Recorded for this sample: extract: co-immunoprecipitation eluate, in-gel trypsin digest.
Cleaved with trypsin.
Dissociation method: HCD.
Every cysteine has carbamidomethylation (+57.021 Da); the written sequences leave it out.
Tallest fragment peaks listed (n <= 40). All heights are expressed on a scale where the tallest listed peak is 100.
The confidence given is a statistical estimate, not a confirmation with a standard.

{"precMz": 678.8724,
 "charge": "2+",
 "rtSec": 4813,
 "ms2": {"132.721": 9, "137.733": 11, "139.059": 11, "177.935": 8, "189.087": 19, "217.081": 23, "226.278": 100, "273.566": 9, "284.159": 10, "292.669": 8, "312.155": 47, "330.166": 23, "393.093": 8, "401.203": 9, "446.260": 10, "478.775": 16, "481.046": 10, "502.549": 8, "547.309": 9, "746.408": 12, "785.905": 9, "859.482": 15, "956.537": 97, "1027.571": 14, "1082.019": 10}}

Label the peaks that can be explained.
* 446.26 = y4+
* 547.31 = y5+
* 746.41 = y7+
* 859.48 = y8+
* 956.54 = y9+
* 478.78 = y9++
* 1027.57 = y10+
* 217.08 = b2+
* 330.17 = b3+
* 401.20 = b4+
* 312.16 = b3-H2O+
* 189.09 = a2+

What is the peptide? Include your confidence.
DTLAPIAQTLADK (confidence 0.99)

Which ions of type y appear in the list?
y4, y5, y7, y8, y9 and y10.